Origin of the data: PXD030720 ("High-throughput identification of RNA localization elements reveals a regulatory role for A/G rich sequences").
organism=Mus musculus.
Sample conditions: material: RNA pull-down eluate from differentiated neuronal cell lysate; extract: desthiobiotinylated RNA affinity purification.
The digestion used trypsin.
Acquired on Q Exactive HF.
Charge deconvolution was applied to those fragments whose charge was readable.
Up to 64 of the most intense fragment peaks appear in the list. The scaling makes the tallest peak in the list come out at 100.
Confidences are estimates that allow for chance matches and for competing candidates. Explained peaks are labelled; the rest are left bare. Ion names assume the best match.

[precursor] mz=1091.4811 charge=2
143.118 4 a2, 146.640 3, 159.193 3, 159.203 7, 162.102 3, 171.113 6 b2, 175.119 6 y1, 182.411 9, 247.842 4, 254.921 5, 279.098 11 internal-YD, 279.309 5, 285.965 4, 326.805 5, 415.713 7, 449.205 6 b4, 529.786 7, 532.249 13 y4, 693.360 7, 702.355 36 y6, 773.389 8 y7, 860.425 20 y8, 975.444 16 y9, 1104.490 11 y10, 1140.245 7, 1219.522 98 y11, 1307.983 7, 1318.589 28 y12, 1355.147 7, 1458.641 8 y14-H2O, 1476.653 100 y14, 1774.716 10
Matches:
* AVYDEQGTVDEDSAGLNQDR (99%)
Modified residues: none
Molecular formula: C88H136N26O39
Monoisotopic mass: 2180.9458 Da
Error: +0.8 ppm
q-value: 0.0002
Source protein: DnaJ homolog subfamily C member 9 (Dnajc9, Q91WN1)